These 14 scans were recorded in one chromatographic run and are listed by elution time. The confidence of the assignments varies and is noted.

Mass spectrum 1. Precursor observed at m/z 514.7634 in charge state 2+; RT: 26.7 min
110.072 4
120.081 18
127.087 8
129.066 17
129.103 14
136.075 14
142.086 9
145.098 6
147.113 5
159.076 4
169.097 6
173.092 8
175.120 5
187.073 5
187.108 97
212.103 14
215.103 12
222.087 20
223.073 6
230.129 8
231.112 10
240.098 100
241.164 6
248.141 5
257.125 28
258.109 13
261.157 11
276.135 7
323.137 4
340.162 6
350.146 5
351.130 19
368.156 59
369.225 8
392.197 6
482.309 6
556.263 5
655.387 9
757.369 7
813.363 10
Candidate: TAVC(+57.02)DIPPR
Estimated confidence: high
Close rivals: none
PTMs: carbamidomethylation on C4
Calculated monoisotopic mass: 1027.5121 Da
Intensity explained: 6%
Precursor neutral mass: 1027.512 Da
Interpreted peaks:
  175.120 y1
  369.225 y3
  482.309 y4
  173.092 b2
  145.098 a2

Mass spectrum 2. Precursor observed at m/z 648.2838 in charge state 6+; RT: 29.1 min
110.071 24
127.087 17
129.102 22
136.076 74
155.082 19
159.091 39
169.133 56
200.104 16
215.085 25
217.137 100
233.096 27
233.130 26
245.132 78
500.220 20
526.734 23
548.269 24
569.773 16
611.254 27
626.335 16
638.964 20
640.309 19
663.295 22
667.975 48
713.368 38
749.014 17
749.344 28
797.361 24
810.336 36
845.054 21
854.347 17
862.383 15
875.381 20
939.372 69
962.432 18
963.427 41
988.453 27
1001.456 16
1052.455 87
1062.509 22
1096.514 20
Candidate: HGSGSGQSSSYGPYGSGSGWSSSRGPYESGSGHSSGLGHR
Estimated confidence: low
Close rivals: none
Precursor neutral mass: 3883.659 Da
Interpreted peaks:
  626.335 y6
  713.368 y7
  569.773 y12++
  638.964 y19+++
  1001.456 y20++
  667.975 y20+++
  749.014 y22+++
  845.054 y26+++
  611.254 b7
  233.130 y4-NH3++
  862.383 y17-NH3++
  233.096 b6-H2O++
  854.347 b10-H2O
  110.071 Imm-H
  136.076 Imm-Y
  159.091 Imm-W
  749.344 y22+++ iso1
Probably mixed in: LMIEM(+15.99)DGTENK, charge 2, m/z 648.80; its peaks: b2 245.132, y5 548.269, y6 663.295, y8 939.372, y9 1052.455

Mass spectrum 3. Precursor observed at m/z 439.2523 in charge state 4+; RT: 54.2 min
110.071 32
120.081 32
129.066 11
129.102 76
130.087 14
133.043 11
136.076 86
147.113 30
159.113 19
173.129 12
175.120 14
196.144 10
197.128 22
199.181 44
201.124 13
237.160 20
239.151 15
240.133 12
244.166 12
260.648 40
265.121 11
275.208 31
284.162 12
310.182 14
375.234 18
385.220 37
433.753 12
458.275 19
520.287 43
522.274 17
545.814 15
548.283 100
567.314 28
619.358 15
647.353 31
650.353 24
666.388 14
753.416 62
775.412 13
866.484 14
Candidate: VREYVQLISVYEKK
Estimated confidence: very high
Close rivals: none
PTMs: none
Calculated monoisotopic mass: 1752.9774 Da
Intensity explained: 65%
Protein: Olfactomedin-4 (OLFM4, Q6UX06)
Precursor neutral mass: 1752.980 Da
Interpreted peaks:
  147.113 y1
  275.208 y2
  567.314 y4
  284.162 y4++
  666.388 y5
  753.416 y6
  433.753 y7++
  385.220 b3
  548.283 b4
  647.353 b5
  775.412 b6
  129.102 y1-H2O
  130.087 y1-NH3
  545.814 y9-NH3++
  239.151 b2-NH3
  120.081 b2-NH3++
  520.287 a4
  619.358 a5
  173.129 internal IS-CO
  201.124 internal IS
  136.076 Imm-Y

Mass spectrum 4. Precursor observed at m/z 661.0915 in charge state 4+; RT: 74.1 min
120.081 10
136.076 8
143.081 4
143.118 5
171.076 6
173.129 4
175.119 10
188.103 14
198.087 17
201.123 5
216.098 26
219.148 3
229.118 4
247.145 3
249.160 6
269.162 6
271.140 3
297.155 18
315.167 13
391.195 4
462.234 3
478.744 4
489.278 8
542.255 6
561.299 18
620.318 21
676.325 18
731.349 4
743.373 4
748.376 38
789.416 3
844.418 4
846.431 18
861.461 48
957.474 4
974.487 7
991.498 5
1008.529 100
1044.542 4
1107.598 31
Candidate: LDQGGAPLAGTNKETTIQGLDGLSER
Estimated confidence: high
Close rivals: none
PTMs: none
Calculated monoisotopic mass: 2640.3355 Da
Intensity explained: 19%
Protein: Fructose-bisphosphate aldolase B (ALDOB, P05062)
Precursor neutral mass: 2640.337 Da
Interpreted peaks:
  175.119 y1
  391.195 y3
  561.299 y5
  676.325 y6
  789.416 y7
  846.431 y8
  974.487 y9
  229.118 b2
  542.255 b6
  957.474 y9-NH3
  478.744 y9-H2O++
  201.123 a2

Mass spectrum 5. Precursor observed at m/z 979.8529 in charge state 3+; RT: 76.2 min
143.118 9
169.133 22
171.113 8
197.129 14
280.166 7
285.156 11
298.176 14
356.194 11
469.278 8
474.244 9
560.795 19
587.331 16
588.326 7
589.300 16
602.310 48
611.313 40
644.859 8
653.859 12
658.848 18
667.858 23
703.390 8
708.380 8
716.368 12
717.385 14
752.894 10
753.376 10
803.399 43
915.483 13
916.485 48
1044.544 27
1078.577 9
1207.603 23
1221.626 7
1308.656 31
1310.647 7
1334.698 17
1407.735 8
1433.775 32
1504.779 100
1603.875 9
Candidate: VANALKEHQETIVPVTYQLSELNQGR
Estimated confidence: very high
Close rivals: none
PTMs: none
Calculated monoisotopic mass: 2936.5356 Da
Intensity explained: 89%
Protein: Arylsulfatase F (ARSF, P54793)
Precursor neutral mass: 2936.537 Da
Interpreted peaks:
  474.244 y4
  587.331 y5
  716.368 y6
  803.399 y7
  916.485 y8
  1044.544 y9
  1207.603 y10
  1308.656 y11
  1407.735 y12
  1504.779 y13
  752.894 y13++
  171.113 b2
  285.156 b3
  356.194 b4
  469.278 b5
  560.795 b10++
  1221.626 b11
  611.313 b11++
  1334.698 b12
  667.858 b12++
  1433.775 b13
  717.385 b13++
  602.310 b11-H2O++
  658.848 b12-H2O++
  708.380 b13-H2O++
  143.118 a2
  169.133 internal VP-CO
  197.129 internal VP
  280.166 internal PVT-H2O
  298.176 internal PVT
  589.300 internal PVTYQ

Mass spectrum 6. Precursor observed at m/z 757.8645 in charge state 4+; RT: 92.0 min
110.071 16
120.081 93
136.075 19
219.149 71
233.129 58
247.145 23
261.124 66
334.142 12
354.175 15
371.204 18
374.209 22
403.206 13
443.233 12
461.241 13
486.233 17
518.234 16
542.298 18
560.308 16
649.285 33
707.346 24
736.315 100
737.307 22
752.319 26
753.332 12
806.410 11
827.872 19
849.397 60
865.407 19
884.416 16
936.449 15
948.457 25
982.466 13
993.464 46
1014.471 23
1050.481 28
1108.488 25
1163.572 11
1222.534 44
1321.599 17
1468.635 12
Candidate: HLNEEELGQLQTQASDTSVVLSMDNNR
Estimated confidence: high
Close rivals: none
PTMs: none
Calculated monoisotopic mass: 3027.4204 Da
Intensity explained: 32%
Protein: Keratin, type II cytoskeletal 78 (KRT78, Q8N1N4)
Precursor neutral mass: 3027.429 Da
Interpreted peaks:
  403.206 y3
  518.234 y4
  649.285 y5
  736.315 y6
  849.397 y7
  948.457 y8
  752.319 b6
  865.407 b7
  1050.481 b9
  1163.572 b10
  982.466 b18-H2O++
  110.071 Imm-H

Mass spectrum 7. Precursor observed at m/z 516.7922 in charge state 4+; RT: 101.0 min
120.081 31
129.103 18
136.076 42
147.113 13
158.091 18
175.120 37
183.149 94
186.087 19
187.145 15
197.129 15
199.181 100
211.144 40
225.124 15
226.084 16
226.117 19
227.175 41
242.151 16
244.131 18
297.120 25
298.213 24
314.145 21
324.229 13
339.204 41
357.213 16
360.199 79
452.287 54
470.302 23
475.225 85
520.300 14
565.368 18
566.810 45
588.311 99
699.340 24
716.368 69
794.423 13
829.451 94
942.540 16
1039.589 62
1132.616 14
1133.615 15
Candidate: IIAATIENAQPILQIDNAR
Estimated confidence: very high
Close rivals: none
PTMs: none
Calculated monoisotopic mass: 2063.1375 Da
Intensity explained: 81%
Protein: Keratin, type I cytoskeletal 16 (KRT16, P08779)
Precursor neutral mass: 2063.140 Da
Interpreted peaks:
  175.120 y1
  360.199 y3
  475.225 y4
  588.311 y5
  716.368 y6
  829.451 y7
  942.540 y8
  1039.589 y9
  520.300 y9++
  227.175 b2
  298.213 b3
  470.302 b5
  158.091 y1-NH3
  699.340 y6-NH3
  452.287 b5-H2O
  565.368 b6-H2O
  199.181 a2
  183.149 internal PI-CO
  186.087 internal NA
  211.144 internal PI
  226.117 internal QP
  242.151 internal LQ
  244.131 internal AAT
  314.145 internal NAQ
  324.229 internal PIL
  339.204 internal QPI
  357.213 internal IAAT

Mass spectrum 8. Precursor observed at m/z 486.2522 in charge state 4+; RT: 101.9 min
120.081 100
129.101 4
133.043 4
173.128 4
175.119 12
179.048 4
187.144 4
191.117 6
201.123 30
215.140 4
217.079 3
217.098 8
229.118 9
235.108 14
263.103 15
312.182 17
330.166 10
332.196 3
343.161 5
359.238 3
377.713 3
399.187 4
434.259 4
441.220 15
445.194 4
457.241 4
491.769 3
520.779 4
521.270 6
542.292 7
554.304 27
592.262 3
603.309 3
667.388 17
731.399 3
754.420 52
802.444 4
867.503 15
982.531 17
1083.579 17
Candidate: LNDLEDALQQAKEDLAR
Estimated confidence: high
Close rivals: none
PTMs: none
Calculated monoisotopic mass: 1940.9803 Da
Intensity explained: 9%
Protein: Keratin, type II cytoskeletal 1 (KRT1, P04264)
Precursor neutral mass: 1940.980 Da
Interpreted peaks:
  175.119 y1
  359.238 y3
  603.309 y5
  731.399 y6
  802.444 y7
  343.161 b3
  457.241 y4-NH3
  520.779 y9-H2O++
  521.270 y9-NH3++

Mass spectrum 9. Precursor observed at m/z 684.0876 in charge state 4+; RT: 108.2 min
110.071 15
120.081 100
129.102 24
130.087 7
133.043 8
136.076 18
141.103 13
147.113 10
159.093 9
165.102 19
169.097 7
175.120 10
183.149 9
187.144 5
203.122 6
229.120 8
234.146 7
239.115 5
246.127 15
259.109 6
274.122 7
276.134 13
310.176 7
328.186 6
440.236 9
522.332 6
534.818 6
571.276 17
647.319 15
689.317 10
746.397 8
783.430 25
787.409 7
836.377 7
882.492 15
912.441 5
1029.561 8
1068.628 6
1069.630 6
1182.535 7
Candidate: FQQAIDSREDPVSC(+57.02)AFVVLMAHGR
Estimated confidence: high
Close rivals: none
PTMs: carbamidomethylation on C14
Calculated monoisotopic mass: 2732.3163 Da
Intensity explained: 51%
Protein: Caspase-14 (CASP14, P31944)
Precursor neutral mass: 2732.321 Da
Interpreted peaks:
  175.120 y1
  440.236 y4
  571.276 y5
  783.430 y7
  882.492 y8
  1029.561 y9
  647.319 y23++++
  276.134 b2
  259.109 b2-NH3
  229.120 internal ID
  110.071 Imm-H
  120.081 Imm-F
  133.043 Imm-C(cam)

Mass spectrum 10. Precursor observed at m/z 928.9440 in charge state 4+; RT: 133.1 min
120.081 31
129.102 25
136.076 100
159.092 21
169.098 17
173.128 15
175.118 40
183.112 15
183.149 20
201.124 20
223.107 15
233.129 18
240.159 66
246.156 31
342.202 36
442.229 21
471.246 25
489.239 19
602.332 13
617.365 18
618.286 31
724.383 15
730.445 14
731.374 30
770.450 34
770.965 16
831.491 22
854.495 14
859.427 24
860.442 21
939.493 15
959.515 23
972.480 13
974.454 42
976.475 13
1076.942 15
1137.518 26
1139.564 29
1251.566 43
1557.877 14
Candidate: ISATSIFFESMPYKVNPDTGYINYDQLEENAR
Estimated confidence: high
Close rivals: none
PTMs: none
Calculated monoisotopic mass: 3711.7403 Da
Intensity explained: 49%
Protein: Serine hydroxymethyltransferase, cytosolic (SHMT1, P34896)
Precursor neutral mass: 3711.747 Da
Interpreted peaks:
  175.118 y1
  246.156 y2
  489.239 y4
  618.286 y5
  731.374 y6
  859.427 y7
  974.454 y8
  1137.518 y9
  1251.566 y10
  201.124 b2
  183.112 b2-H2O
  442.229 b5-H2O
  173.128 a2
  602.332 internal PYKVN
  120.081 Imm-F
  136.076 Imm-Y

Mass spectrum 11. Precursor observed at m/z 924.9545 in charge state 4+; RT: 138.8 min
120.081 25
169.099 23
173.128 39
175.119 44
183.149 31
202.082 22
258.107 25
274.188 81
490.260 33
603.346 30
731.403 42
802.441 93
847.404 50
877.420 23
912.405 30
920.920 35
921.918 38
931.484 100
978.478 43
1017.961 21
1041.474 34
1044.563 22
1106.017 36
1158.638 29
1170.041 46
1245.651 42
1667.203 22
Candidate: SLEDTKNRYC(+57.02)GQLQM(+15.99)IQEQISNLEAQITDVR
Estimated confidence: high
Close rivals: none
PTMs: carbamidomethylation on C10 and oxidation on M15
Calculated monoisotopic mass: 3695.7883 Da
Intensity explained: 73%
Protein: Keratin, type I cytoskeletal 9 (KRT9, P35527)
Precursor neutral mass: 3695.789 Da
Interpreted peaks:
  175.119 y1
  274.188 y2
  490.260 y4
  603.346 y5
  731.403 y6
  802.441 y7
  931.484 y8
  1044.563 y9
  1245.651 y11
  847.404 b14++
  920.920 b15++
  1106.017 b18++
  1170.041 b19++
  912.405 b15-NH3++
  173.128 a2
  202.082 internal SN
  258.107 internal QE

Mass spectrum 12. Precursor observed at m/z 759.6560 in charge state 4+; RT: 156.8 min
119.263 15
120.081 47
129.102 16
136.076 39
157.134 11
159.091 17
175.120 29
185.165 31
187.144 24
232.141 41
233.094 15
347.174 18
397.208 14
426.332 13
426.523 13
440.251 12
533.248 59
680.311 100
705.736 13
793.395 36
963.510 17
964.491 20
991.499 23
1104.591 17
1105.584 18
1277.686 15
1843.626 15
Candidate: MTMDKTGLLLLSDPDKVTIGLLFWDGR
Estimated confidence: high
Close rivals: none
PTMs: none
Calculated monoisotopic mass: 3034.5872 Da
Intensity explained: 65%
Protein: Inter-alpha-trypsin inhibitor heavy chain H4 (ITIH4, Q14624)
Precursor neutral mass: 3034.595 Da
Interpreted peaks:
  175.120 y1
  232.141 y2
  347.174 y3
  533.248 y4
  680.311 y5
  793.395 y6
  397.208 y6++
  963.510 y8
  233.094 b2
  991.499 b9
  1104.591 b10
  440.251 internal PDKV
  120.081 Imm-F
  159.091 Imm-W

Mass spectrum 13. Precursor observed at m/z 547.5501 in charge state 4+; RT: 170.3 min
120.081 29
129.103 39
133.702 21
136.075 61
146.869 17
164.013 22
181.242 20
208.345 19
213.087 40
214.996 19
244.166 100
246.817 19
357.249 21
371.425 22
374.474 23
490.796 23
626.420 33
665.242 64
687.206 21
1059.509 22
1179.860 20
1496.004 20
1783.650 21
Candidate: SSDPDYLAAVDKWLGVLLPK
Estimated confidence: low
Close rivals: none
Precursor neutral mass: 2186.171 Da
Interpreted peaks:
  244.166 y2
  357.249 y3
  626.420 y6
  665.242 b6
  129.103 y1-H2O
  213.087 internal DP
  136.075 Imm-Y

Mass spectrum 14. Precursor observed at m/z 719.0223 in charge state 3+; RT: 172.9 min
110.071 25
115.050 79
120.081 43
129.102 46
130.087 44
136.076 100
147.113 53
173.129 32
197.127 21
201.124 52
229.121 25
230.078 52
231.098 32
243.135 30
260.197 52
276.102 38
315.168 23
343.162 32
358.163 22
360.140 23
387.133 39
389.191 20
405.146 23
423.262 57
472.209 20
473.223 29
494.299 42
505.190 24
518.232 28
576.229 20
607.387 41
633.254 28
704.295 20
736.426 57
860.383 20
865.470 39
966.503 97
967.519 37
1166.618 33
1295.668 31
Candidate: TDLEM(+15.99)QIESLNEELAYLK
Estimated confidence: high
Close rivals: none
PTMs: oxidation on M5
Calculated monoisotopic mass: 2154.0402 Da
Intensity explained: 44%
Precursor neutral mass: 2154.045 Da
Interpreted peaks:
  147.113 y1
  260.197 y2
  423.262 y3
  494.299 y4
  607.387 y5
  736.426 y6
  865.470 y7
  129.102 y1-H2O
  130.087 y1-NH3
  315.168 internal SLN
  358.163 internal DLE
  387.133 internal EM(+15.99)Q-H2O
  405.146 internal EM(+15.99)Q
  518.232 internal LEM(+15.99)Q
  136.076 Imm-Y

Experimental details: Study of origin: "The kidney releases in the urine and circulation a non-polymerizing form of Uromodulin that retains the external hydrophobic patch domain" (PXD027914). Sampled organism(s): Homo sapiens. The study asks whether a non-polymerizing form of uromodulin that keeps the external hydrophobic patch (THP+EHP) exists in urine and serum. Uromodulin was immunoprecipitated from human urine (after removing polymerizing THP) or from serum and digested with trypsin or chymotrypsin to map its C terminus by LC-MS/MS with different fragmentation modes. The sample: material: urine; method: Orbitrap Exploris 480, FAIMS 3 compensation voltages, 180 min gradient. Cleaved with trypsin. The peptide ions were fragmented by HCD.